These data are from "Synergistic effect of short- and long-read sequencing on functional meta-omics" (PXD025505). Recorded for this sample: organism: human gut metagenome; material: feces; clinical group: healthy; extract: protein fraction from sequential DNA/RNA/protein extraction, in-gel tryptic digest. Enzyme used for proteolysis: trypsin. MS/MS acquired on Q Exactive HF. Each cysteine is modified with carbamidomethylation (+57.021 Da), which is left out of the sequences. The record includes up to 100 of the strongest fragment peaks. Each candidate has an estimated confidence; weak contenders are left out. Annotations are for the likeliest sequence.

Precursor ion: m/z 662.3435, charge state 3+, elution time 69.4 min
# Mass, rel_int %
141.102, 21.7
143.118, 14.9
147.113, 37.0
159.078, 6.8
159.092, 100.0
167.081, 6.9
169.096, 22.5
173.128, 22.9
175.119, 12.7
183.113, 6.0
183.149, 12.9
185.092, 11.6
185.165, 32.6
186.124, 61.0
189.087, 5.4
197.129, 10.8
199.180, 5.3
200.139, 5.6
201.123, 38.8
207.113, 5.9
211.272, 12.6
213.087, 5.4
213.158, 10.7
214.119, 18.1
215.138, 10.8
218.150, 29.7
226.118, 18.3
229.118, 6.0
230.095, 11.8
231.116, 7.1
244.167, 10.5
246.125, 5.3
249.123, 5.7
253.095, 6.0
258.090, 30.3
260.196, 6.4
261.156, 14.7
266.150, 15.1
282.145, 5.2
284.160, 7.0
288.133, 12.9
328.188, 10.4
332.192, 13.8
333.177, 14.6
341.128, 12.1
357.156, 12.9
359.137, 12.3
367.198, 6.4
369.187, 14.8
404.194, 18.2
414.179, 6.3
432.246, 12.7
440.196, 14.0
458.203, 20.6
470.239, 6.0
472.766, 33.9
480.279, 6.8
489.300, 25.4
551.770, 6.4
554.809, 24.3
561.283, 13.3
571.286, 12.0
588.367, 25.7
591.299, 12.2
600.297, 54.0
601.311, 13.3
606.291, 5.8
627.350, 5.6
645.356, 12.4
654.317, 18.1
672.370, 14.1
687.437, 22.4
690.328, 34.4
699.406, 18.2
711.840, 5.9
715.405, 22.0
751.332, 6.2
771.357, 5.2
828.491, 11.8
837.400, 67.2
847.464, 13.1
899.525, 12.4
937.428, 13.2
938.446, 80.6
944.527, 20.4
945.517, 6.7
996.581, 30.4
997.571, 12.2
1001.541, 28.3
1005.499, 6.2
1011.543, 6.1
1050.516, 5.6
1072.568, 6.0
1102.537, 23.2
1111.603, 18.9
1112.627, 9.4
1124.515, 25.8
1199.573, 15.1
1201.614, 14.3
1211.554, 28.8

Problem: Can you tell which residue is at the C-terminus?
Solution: Lysine (K)

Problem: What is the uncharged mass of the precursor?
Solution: 1984.009 Da. Working: subtract the proton mass 1.00728 from the m/z, then multiply by 3.

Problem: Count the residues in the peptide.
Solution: A total of 18 residues.

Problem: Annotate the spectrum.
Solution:
147.113  y1 +K
260.196  y2 +I
489.300  y4 +TQ
588.367  y5 +V
687.437  y6 +V
847.464  y7 +C
944.527  y8 +P
472.766  y8++
1001.541  y9 +G
1072.568  y10 +A
1201.614  y11 +E
601.311  y11++
214.119  b2 +NV
186.124  a2

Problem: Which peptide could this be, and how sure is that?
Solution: NVPCTVIEAGPCVVTQIK
Est. probability: 99%
Likely also present: LSWTFEEVDAK/2 at m/z 662.82, with b2 201.123, y2 218.150, y3 333.177, y4 432.246, y5 561.283, y6 690.328, y7 837.400, y8 938.446, y9 1124.515, y10 1211.554